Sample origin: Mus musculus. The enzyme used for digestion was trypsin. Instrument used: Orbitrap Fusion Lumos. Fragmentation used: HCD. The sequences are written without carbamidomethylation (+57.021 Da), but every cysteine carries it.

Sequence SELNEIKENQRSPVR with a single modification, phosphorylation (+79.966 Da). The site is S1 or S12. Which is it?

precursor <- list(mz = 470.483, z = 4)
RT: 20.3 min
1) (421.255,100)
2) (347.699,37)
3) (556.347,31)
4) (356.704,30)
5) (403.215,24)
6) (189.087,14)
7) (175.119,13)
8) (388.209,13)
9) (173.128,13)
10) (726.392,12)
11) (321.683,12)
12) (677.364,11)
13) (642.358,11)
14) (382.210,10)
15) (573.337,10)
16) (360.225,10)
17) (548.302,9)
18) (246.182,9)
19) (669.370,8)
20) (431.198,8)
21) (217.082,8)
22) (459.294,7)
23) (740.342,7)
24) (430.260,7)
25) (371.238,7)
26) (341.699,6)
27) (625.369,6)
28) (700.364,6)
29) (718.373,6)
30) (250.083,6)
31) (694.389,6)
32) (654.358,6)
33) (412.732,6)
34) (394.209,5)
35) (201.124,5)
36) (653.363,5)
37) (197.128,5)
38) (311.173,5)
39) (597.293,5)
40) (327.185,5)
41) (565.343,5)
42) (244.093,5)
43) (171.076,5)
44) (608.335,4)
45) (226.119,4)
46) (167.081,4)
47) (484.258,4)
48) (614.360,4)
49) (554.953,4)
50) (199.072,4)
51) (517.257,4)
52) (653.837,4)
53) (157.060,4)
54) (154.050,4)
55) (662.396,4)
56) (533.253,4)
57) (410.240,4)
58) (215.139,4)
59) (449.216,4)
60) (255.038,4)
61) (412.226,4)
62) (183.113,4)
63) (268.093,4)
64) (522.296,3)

Modification site S12, peptide SELNEIKENQRS[Phospho]PVR. The ions b2 at 217.082, y13³⁺ at 554.953 and y9²⁺ at 597.293 fit S12 and not S1.

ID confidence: 0.99
Identified fragments: 175.119 = y1; 189.087 = a2; 199.072 = b2-H2O; 217.082 = b2; 371.238 = y3; 484.258 = y8-H3PO4²⁺; 517.257 = y12³⁺; 533.253 = y8²⁺; 548.302 = y9-H3PO4²⁺; 554.953 = y13³⁺; 597.293 = y9²⁺; 653.837 = y10²⁺; 669.370 = y11-H3PO4²⁺; 726.392 = y12-H3PO4²⁺